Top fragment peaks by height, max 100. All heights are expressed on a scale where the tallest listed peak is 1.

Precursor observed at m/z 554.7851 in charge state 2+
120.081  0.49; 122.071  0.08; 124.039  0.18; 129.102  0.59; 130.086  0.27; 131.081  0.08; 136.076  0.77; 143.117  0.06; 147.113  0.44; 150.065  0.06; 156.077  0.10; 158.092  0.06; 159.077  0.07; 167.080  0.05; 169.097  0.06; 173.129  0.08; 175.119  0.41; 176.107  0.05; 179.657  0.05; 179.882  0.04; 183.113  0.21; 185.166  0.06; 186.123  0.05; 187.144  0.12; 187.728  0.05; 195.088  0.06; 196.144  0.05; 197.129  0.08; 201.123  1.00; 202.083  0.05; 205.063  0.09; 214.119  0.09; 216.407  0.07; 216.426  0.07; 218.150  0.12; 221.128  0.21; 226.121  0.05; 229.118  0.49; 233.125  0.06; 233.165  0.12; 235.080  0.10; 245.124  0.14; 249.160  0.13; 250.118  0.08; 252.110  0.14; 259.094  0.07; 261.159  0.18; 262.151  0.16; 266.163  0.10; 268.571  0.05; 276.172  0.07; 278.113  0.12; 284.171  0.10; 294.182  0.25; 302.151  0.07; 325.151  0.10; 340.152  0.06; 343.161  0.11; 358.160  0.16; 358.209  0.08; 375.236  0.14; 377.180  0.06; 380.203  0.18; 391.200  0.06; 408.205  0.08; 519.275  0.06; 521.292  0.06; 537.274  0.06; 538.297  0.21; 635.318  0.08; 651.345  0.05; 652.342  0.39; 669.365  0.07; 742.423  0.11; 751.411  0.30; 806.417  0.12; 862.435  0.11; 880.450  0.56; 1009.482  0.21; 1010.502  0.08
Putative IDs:
1. VEEVNYLSR, confident, 99%
Modified residues: none; Mass error: -0.4 ppm; Explained intensity: 49%; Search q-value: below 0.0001; Protein's organism: Proteus mirabilis; Measured neutral mass: 1107.556 Da; Stretches of unproven order: none
Peak assignments: 201.123 = a2, 136.076 = Y immonium, 880.450 = y7, 229.118 = b2, 175.119 = y1, 652.342 = y5, 751.411 = y6, 1009.482 = y8, 538.297 = y4, 358.160 = b3, 262.151 = y2, 245.124 = y2-NH3, 375.236 = y3, 278.113 = int. NY, 343.161 = int. EVN, 862.435 = y7-H2O, 325.151 = int. EVN-H2O, 214.119 = int. VN, 358.209 = y3-NH3, 250.118 = int. NY-CO, 635.318 = y5-NH3, 259.094 = int. EE, 377.180 = int. VNY, 340.152 = b3-H2O, 158.092 = y1-NH3, 391.200 = int. NYL, 186.123 = int. VN-CO

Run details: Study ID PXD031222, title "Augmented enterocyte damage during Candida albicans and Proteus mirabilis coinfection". The study covers Candida albicans and Proteus mirabilis HI4320. Peptides were produced with trypsin as the protease. Instrument: Q Exactive HF.